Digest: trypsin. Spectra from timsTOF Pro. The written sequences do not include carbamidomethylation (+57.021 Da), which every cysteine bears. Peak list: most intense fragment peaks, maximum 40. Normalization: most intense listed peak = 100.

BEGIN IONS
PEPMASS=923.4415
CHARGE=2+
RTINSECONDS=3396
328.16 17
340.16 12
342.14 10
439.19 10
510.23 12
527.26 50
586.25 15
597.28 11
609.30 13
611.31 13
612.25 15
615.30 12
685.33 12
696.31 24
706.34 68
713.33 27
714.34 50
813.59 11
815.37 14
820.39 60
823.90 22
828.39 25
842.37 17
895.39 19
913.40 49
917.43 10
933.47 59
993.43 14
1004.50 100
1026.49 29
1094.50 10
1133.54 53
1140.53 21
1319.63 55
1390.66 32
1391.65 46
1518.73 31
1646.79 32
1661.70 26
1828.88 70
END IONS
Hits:
1. AQQGAAWEAINPEYAAR 99%
Mass error: -6.6 ppm; Explained intensity: 70%; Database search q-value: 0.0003; Measured neutral mass: 1844.868 Da
Peak identities: 328.16 = b3 | 439.19 = b5-NH3 | 510.23 = b6-NH3 | 527.26 = b6 | 609.30 = y5 | 685.33 = a7 | 696.31 = b7-NH3 | 706.34 = y6 | 713.33 = b7 | 815.37 = y15-NH3^2 | 820.39 = y7 | 823.90 = y15^2 | 842.37 = b8 | 895.39 = b9-H2O | 913.40 = b9 | 933.47 = y8 | 1004.50 = y9 | 1026.49 = b10 | 1133.54 = y10 | 1140.53 = b11 | 1319.63 = y11 | 1390.66 = y12 | 1518.73 = y14 | 1646.79 = y15